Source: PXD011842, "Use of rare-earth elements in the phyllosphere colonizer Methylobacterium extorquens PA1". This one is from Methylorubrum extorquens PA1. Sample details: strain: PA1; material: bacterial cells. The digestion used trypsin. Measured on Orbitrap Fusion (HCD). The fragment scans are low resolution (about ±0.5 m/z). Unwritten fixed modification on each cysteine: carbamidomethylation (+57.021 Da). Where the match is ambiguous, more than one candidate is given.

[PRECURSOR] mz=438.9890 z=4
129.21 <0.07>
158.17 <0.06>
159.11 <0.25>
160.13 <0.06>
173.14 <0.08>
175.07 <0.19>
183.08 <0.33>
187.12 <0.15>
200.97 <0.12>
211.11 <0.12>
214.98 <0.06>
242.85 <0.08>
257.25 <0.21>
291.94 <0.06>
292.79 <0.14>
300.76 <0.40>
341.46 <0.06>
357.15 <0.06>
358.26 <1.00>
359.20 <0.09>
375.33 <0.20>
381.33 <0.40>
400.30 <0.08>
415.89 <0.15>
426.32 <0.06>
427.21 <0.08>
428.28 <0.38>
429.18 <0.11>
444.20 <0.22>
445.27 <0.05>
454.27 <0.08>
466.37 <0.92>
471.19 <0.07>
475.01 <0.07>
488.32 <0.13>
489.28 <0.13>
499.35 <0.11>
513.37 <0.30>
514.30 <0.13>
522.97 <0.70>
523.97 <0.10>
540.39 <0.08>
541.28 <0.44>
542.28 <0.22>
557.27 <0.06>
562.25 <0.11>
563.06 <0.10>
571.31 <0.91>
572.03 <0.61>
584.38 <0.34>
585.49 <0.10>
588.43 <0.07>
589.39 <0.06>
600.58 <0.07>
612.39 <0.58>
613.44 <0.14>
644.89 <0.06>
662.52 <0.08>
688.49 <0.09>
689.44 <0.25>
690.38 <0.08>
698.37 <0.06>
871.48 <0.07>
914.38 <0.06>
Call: AREALAPLTDDRPTAR
How sure: 99%
Precursor error: -0.5 ppm; Cleavages seen: 11 of 15; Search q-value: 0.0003; Neutral mass: 1751.927 Da; Order not fixed by the main ion series: A1-E3, P13-A15
Peak assignments:
- y(1)-NH3+, 158.17
- y(1)+, 175.07
- b(2)-NH3+, 211.11
- y(5)++, 300.76
- b(3)+, 357.15
- y(6)++, 358.26
- y(10)+++, 381.33
- y(7)++, 415.89
- y(4)-H2O+, 426.32
- y(4)-NH3+, 427.21
- b(4)+, 428.28
- b(4)+ isotope, 429.18
- y(4)+, 444.20
- y(4)+ isotope, 445.27
- y(8)++, 466.37
- y(9)++, 522.97
- b(5)+, 541.28
- y(10)-H2O++, 562.25
- y(10)++, 571.31
- b(6)+, 612.39
- b(6)+ isotope, 613.44
- y(6)-NH3+, 698.37
- y(8)-NH3+, 914.38